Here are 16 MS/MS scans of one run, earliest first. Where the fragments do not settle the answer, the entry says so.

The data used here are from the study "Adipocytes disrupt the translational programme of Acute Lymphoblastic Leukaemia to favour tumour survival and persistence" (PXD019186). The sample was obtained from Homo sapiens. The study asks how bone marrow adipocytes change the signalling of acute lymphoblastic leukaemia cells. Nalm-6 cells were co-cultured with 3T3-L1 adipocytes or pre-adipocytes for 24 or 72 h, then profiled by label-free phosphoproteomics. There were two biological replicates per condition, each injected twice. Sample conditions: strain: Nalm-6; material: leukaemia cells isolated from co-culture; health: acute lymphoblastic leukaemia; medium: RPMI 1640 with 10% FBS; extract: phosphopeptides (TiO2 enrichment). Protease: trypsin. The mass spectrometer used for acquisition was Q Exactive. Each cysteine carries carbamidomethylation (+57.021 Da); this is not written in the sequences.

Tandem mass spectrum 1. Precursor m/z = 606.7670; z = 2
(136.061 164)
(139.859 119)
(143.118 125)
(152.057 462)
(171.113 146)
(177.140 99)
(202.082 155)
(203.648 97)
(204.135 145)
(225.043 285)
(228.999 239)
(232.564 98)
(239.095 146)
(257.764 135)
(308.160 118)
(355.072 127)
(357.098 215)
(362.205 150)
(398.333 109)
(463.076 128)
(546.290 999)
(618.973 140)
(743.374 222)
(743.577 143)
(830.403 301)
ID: LGNSGAS(ph)PSSAGK
Posterior probability: 98%
Other contenders: none in contention
Order not shown by the fragments: L1-G2, N3-S7, P8-S9, S10-A11, G12-K13
Annotated peaks: 204.135 (y2+), 362.205 (y4+), 546.290 (y6+), 171.113 (b2+), 308.160 (y7-H3PO4++), 743.374 (y9-H3PO4+), 830.403 (y10-H3PO4+), 143.118 (a2+), 202.082 (NS internal)

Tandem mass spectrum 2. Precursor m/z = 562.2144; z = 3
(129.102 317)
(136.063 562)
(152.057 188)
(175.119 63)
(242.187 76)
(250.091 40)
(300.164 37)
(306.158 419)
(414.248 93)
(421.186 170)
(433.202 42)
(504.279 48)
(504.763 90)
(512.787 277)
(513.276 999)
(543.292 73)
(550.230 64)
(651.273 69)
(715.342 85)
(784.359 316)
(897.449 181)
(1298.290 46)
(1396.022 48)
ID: KKS(ph)VGGDS(ph)DTEDMR
Posterior probability: 85%
Other contenders: none in contention
Order not shown by the fragments: S3-D9
Annotated peaks: 175.119 (y1+), 306.158 (y2+), 421.186 (y3+), 550.230 (y4+), 651.273 (y5+), 129.102 (b2++)

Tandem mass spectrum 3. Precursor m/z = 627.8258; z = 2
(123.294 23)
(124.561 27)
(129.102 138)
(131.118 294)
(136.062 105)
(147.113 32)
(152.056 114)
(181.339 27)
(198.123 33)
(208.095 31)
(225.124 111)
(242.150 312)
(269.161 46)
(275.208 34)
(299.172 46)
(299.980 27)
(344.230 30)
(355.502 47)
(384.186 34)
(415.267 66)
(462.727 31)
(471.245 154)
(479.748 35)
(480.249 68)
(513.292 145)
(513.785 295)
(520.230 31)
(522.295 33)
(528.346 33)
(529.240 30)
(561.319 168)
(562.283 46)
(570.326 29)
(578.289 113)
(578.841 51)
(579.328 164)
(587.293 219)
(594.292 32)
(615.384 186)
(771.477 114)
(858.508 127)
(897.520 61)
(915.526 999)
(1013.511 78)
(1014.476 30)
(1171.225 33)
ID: LQGSGVSLAS(ph)KK
Posterior probability: 98%
Other contenders: none in contention
Order not shown by the fragments: L1-Q2, S4-S10
Annotated peaks: 147.113 (y1+), 275.208 (y2+), 1013.511 (y10+), 242.150 (b2+), 299.172 (b3+), 129.102 (y1-H2O+), 344.230 (y3-H3PO4+), 415.267 (y4-H3PO4+), 528.346 (y5-H3PO4+), 615.384 (y6-H3PO4+), 771.477 (y8-H3PO4+), 858.508 (y9-H3PO4+), 915.526 (y10-H3PO4+), 522.295 (y11-H3PO4++), 562.283 (y11-H2O++), 225.124 (b2-NH3+), 578.841 (precursor-H3PO4++)

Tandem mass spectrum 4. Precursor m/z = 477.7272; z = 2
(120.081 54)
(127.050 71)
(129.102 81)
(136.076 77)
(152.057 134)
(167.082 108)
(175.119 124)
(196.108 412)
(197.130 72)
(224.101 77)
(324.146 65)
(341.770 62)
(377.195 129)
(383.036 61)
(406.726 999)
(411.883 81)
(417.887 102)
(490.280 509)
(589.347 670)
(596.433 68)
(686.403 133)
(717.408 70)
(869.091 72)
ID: TS(ph)PVIMAR
Posterior probability: 85%
Other contenders: T(ph)SPVIMAR 15%
Localization is not certain.
Order not shown by the fragments: T1-S2, M6-A7
Annotated peaks under the best match: 175.119 (y1+), 377.195 (y3+), 490.280 (y4+), 589.347 (y5+), 686.403 (y6+)

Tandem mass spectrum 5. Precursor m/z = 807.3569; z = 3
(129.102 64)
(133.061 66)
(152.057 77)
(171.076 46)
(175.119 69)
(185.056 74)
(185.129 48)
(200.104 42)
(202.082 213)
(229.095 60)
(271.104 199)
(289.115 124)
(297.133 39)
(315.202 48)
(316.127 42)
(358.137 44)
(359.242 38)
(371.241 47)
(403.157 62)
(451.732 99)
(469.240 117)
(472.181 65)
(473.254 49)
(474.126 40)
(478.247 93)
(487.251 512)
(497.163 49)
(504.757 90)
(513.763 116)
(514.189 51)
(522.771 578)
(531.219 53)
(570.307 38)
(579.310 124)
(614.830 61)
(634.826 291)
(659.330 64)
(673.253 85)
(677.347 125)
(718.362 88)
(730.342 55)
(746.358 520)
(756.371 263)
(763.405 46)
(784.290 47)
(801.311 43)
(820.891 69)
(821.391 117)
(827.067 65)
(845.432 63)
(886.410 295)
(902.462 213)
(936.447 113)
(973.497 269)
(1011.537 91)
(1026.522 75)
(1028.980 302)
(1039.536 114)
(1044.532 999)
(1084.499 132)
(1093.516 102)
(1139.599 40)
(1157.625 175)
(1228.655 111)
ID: KSVSTSSPAGAAIASTSGASNNSSS(ph)N
Posterior probability: 60%
Other contenders: KSVSTSSPAGAAIASTSGASNNSS(ph)SN 10%; KSVSTSSPAGAAIASTS(ph)GASNNSSSN 5%
Localization is not certain.
Annotated peaks under the best match: 133.061 (y1+), 474.126 (y4+), 315.202 (b3+), 677.347 (b7+), 845.432 (b9+), 902.462 (b10+), 451.732 (b10++), 973.497 (b11+), 487.251 (b11++), 1044.532 (b12+), 522.771 (b12++), 1157.625 (b13+), 579.310 (b13++), 1228.655 (b14+), 614.830 (b14++), 202.082 (y2-H3PO4+), 289.115 (y3-H3PO4+), 659.330 (b7-H2O+), 478.247 (b11-H2O++), 1026.522 (b12-H2O+), 513.763 (b12-H2O++), 1139.599 (b13-H2O+), 570.307 (b13-H2O++), 185.129 (AI internal), 200.104 (AGA internal), 229.095 (NN internal), 316.127 (SNN internal), 403.157 (SNNS internal)

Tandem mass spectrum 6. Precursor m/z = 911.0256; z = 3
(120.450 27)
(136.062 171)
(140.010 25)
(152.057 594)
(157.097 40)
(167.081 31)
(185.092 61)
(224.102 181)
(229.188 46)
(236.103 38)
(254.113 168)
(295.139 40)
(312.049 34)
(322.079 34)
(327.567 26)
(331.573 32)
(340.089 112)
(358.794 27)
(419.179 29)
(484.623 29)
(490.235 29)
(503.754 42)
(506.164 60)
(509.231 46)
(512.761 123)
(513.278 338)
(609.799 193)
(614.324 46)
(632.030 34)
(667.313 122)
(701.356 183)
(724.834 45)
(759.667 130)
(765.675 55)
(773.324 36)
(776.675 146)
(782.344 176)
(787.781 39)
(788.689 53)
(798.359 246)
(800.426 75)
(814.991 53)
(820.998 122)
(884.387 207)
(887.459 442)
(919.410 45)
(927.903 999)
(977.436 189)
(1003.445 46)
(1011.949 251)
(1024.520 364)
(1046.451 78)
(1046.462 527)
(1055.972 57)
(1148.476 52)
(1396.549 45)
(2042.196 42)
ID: ATS(ph)PSSS(ph)VSGDFDDGHHSVSTPGPSR
Posterior probability: 60%
Other contenders: ATS(ph)PS(ph)SSVSGDFDDGHHSVSTPGPSR 15%; AT(ph)SPSSS(ph)VSGDFDDGHHSVSTPGPSR 10%
Localization is not certain.
Annotated peaks under the best match: 513.278 (y5+), 614.324 (y6+), 701.356 (y7+), 800.426 (y8+), 887.459 (y9+), 1024.520 (y10+), 512.761 (y10++), 609.799 (y12++), 667.313 (y13++), 724.834 (y14++), 798.359 (y15++), 884.387 (y17++), 927.903 (y18++), 977.436 (y19++), 340.089 (b3+), 503.754 (y10-H2O++), 1011.949 (y20-H3PO4++), 322.079 (b3-H2O+), 506.164 (b5-H2O+), 157.097 (PS-CO internal), 167.081 (PS-H2O internal), 185.092 (PS internal), 419.179 (GHHS internal)

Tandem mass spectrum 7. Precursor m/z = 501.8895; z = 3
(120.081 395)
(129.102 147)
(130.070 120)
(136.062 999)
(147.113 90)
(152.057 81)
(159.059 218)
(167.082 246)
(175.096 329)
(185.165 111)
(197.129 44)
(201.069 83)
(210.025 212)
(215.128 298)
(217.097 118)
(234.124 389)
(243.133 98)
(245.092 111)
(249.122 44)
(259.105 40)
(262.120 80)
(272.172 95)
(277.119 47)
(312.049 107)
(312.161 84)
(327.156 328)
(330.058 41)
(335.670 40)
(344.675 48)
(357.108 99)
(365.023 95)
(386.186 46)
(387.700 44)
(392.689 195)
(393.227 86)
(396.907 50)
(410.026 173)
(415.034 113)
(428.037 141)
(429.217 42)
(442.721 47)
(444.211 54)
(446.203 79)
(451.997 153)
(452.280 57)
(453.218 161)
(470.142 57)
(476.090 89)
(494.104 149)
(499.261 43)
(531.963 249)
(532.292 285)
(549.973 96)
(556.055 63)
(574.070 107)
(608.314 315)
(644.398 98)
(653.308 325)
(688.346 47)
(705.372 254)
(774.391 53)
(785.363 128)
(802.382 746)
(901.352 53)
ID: NFELVDSS(ph)PCKK
Posterior probability: 65%
Other contenders: NFELVDS(ph)SPCKK 25%
Localization is not certain.
Annotated peaks under the best match: 147.113 (y1+), 532.292 (y4+), 901.352 (y7+), 262.120 (b2+), 129.102 (y1-H2O+), 688.346 (y6-H3PO4+), 344.675 (y6-H3PO4++), 245.092 (b2-NH3+), 234.124 (a2+), 120.081 (immonium F)

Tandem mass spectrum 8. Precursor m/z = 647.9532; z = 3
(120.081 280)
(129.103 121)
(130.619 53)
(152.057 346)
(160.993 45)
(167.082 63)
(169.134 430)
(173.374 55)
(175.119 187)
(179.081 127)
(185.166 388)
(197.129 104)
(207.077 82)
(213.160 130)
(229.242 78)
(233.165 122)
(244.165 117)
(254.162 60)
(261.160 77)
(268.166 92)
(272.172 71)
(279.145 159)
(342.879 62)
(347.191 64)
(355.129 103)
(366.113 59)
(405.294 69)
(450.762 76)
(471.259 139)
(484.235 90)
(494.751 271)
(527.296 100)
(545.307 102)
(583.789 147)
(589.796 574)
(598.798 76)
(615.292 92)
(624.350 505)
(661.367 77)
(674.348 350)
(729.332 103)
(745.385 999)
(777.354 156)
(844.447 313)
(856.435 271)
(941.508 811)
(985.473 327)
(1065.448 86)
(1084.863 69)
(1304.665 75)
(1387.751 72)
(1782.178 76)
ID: S(ph)PSDSSTASTPVAEQIER
Posterior probability: 75%
Other contenders: none in contention
Annotated peaks: 175.119 (y1+), 545.307 (y4+), 674.348 (y5+), 745.385 (y6+), 844.447 (y7+), 941.508 (y8+), 471.259 (y8++), 527.296 (y4-H2O+), 167.082 (b2-H3PO4+), 615.292 (precursor-H3PO4+++), 268.166 (PVA internal)

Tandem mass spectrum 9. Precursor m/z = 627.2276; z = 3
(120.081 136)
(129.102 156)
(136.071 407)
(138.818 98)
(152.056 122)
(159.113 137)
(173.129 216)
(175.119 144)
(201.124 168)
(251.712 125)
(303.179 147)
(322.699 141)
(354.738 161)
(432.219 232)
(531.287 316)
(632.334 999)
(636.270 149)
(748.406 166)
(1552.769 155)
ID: YYS(ph)DS(ph)DDELTVEQR
Posterior probability: 35%
Other contenders: YY(ph)S(ph)DSDDELTVEQR 15%; YY(ph)SDS(ph)DDELTVEQR 10%; Y(ph)YSDS(ph)DDELTVEQR 10%
Localization is not certain.
Annotated peaks under the best match: 175.119 (y1+), 303.179 (y2+), 432.219 (y3+), 531.287 (y4+), 632.334 (y5+), 636.270 (y10++), 173.129 (TV-CO internal), 201.124 (TV internal)

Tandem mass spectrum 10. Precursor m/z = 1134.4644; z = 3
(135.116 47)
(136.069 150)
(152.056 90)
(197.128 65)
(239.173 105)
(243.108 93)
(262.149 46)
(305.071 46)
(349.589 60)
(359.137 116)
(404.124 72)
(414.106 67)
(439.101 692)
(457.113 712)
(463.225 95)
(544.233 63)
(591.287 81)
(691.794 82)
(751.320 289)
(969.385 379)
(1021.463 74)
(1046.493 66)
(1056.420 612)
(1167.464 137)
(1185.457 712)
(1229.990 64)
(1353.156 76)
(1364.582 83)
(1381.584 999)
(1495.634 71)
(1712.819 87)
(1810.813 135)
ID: VSNQDSKS(ph)PLGFYCDQNPVESSMCQSNSR
Posterior probability: 65%
Other contenders: VSNQDS(ph)KSPLGFYCDQNPVESSMCQSNSR 15%
Localization is not certain.
Annotated peaks under the best match: 262.149 (y2+), 463.225 (y4+), 591.287 (y5+), 751.320 (y6+), 969.385 (y8+), 1056.420 (y9+), 1185.457 (y10+), 1381.584 (y12+), 1495.634 (y13+), 544.233 (b5+), 1167.464 (y10-H2O+), 1364.582 (y12-NH3+), 1229.990 (y21-NH3++), 197.128 (PV internal), 243.108 (NQ internal), 404.124 (CDQ internal)

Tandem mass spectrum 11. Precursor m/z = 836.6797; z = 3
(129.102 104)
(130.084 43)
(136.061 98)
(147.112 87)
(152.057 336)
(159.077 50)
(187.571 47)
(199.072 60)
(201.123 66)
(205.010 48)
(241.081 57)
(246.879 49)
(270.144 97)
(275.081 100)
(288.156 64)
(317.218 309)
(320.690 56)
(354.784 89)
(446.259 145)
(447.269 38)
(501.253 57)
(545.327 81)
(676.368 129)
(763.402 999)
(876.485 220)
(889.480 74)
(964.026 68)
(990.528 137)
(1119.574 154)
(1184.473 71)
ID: SSLSNCNSDS(ph)EQENISMVEGLK
Posterior probability: 35%
Other contenders: SSLSNCNS(ph)DSEQENISMVEGLK 30%; SSLS(ph)NCNSDSEQENISMVEGLK 15%; SS(ph)LSNCNSDSEQENISMVEGLK 5%
Localization is not certain.
Annotated peaks under the best match: 147.112 (y1+), 317.218 (y3+), 446.259 (y4+), 545.327 (y5+), 676.368 (y6+), 763.402 (y7+), 876.485 (y8+), 990.528 (y9+), 1119.574 (y10+), 288.156 (b3+), 129.102 (y1-H2O+), 130.084 (y1-NH3+), 270.144 (b3-H2O+), 201.123 (SL internal), 275.081 (NC internal)

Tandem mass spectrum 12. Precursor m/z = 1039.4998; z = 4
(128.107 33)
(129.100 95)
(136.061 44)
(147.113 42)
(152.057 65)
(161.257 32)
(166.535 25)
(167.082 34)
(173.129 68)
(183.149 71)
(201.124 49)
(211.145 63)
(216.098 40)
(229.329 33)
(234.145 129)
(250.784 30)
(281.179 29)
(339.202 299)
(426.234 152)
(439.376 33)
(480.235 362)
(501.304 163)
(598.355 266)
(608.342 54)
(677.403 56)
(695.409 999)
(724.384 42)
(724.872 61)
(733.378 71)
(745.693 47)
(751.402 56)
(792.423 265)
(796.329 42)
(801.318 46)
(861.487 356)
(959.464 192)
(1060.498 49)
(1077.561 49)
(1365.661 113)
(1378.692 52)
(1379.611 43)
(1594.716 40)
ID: VTPLQSPIDKPSDSLSIGNGDNSQQISNSDTPS(ph)PPPGLSK
Posterior probability: 90%
Other contenders: none in contention
Order not shown by the fragments: V1-T2, P3-S14, L15-D30, P32-S33, P36-L38
Annotated peaks: 147.113 (y1+), 234.145 (y2+), 501.304 (y5+), 598.355 (y6+), 695.409 (y7+), 959.464 (y9+), 480.235 (y9++), 1060.498 (y10+), 201.124 (b2+), 733.378 (b14++), 677.403 (y7-H2O+), 339.202 (y7-H2O++), 861.487 (y9-H3PO4+), 1077.561 (y11-H3PO4+), 1365.661 (y14-H3PO4+), 608.342 (b6-H2O+), 724.384 (b14-H2O++), 724.872 (b14-NH3++), 173.129 (a2+), 183.149 (PL-CO internal), 211.145 (PL internal), 216.098 (QS internal), 426.234 (PLQS internal)

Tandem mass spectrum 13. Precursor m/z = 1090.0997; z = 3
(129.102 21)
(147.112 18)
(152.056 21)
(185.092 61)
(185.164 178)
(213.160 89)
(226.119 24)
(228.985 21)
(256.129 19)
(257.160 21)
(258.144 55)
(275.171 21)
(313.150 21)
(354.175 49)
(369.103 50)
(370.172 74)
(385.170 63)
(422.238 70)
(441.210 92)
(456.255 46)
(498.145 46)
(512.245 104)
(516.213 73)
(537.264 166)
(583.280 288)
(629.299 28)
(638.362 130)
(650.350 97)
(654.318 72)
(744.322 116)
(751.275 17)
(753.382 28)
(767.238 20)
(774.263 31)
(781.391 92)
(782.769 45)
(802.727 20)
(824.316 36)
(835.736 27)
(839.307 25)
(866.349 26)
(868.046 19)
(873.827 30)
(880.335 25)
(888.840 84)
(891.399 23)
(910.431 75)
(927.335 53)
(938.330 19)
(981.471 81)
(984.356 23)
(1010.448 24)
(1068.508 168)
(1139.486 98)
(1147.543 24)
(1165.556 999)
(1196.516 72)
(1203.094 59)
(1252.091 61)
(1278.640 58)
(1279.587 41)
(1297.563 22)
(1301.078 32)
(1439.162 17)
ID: VLSGNCNHQEGTS(ph)S(ph)DDELPSAEMIDFQK
Posterior probability: 85%
Other contenders: VLSGNCNHQEGT(ph)SS(ph)DDELPSAEMIDFQK 5%; VLSGNCNHQEGT(ph)S(ph)SDDELPSAEMIDFQK 5%
Localization is not certain.
Order not shown by the fragments: V1-L2, S3-Q9, S13-E17
Annotated peaks under the best match: 147.112 (y1+), 275.171 (y2+), 422.238 (y3+), 537.264 (y4+), 650.350 (y5+), 781.391 (y6+), 910.431 (y7+), 981.471 (y8+), 1068.508 (y9+), 1165.556 (y10+), 583.280 (y10++), 1278.640 (y11+), 213.160 (b2+), 1010.448 (b9+), 1139.486 (b10+), 1196.516 (b11+), 1297.563 (b12+), 129.102 (y1-H2O+), 257.160 (y2-H2O+), 258.144 (y2-NH3+), 1147.543 (y10-H2O+), 185.164 (a2+), 185.092 (PS internal), 256.129 (PSA internal), 385.170 (PSAE internal), 516.213 (PSAEM internal), 629.299 (PSAEMI internal)

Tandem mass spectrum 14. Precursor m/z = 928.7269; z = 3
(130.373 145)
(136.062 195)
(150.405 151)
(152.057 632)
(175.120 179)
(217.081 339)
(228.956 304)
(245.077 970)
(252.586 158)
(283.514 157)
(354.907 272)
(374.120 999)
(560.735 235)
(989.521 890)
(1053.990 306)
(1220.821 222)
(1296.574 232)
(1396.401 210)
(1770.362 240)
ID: no reliable match

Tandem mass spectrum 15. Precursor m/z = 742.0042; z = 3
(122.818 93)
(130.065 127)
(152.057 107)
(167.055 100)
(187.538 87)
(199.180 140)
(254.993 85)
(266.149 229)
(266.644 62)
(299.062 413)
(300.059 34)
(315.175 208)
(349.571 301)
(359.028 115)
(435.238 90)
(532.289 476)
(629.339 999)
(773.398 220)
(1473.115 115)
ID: LLPSVWSES(ph)EDGAGSPPPYR
Posterior probability: 20%
Other contenders: LLPS(ph)VWSESEDGAGSPPPYR 20%; LLPSVWS(ph)ESEDGAGSPPPYR 15%
Localization is not certain.
Annotated peaks under the best match: 435.238 (y3+), 532.289 (y4+), 266.644 (y4++), 629.339 (y5+), 315.175 (y5++), 773.398 (y7+), 199.180 (a2+)

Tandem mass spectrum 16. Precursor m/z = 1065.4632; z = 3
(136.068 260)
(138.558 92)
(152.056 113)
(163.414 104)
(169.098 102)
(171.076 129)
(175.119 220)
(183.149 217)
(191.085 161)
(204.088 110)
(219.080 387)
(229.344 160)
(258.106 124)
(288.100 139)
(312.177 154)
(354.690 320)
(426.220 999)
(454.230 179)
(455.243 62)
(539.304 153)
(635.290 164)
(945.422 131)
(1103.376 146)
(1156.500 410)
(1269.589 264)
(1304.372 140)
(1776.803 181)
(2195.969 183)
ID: MSSTPIQDNVDQTYSEELCY(ph)TLINHR
Posterior probability: 85%
Other contenders: none in contention
Order not shown by the fragments: M1-S2, S3-E17, C19-L22
Annotated peaks: 175.119 (y1+), 312.177 (y2+), 426.220 (y3+), 539.304 (y4+), 1156.500 (y8+), 1269.589 (y9+), 635.290 (y9++), 219.080 (b2+), 288.100 (b3-H2O+), 191.085 (a2+), 454.230 (PIQD internal)